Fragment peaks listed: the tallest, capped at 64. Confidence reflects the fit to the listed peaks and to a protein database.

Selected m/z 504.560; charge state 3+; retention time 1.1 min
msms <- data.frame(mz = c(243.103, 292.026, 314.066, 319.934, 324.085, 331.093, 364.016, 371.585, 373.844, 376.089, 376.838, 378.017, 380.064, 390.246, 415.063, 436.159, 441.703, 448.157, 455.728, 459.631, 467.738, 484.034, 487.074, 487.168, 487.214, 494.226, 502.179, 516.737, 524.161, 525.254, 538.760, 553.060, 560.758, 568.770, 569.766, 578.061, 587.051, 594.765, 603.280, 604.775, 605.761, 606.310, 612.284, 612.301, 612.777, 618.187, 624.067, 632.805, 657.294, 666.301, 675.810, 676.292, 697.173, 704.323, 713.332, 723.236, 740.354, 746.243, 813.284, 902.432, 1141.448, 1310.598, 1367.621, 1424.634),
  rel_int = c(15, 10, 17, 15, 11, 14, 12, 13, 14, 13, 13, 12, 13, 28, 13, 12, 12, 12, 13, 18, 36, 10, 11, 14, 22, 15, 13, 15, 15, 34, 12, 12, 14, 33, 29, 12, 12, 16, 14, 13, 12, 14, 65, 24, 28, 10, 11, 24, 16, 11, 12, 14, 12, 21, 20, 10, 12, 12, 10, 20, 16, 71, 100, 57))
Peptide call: SGGSSSN(deam)GRDSESKR
Match probability: 99%
Molecular formula: C55H94N22O28
Intensity explained: 39%
Protein: Large ribosomal subunit protein bL27 (rpmA, B8GYX1)
Species: Caulobacter vibrioides
Observed mass: 1510.658 Da
Assigned peaks: 390.246 [y3 +SKR], 467.738 [y8^2+], 525.254 [y9^2+ +N(deam)], 568.770 [y10^2+ +S], 612.284 [y11^2+ +S], 1310.598 [y12 +S], 1367.621 [y13 +G], 1424.634 [y14 +G], 704.323 [y6-NH3], 516.737 [y9-NH3^2+], 603.280 [y11-H2O^2+], 675.810 [y13-NH3^2+]

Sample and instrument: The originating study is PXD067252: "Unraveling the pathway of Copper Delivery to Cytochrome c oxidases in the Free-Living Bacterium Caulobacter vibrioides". The specimen is from Caulobacter vibrioides NA1000. Conditions of this sample: strain: NA1000; material: whole cells. Proteins were subjected to digestion with trypsin. Tandem mass spectra were obtained on timsTOF Pro.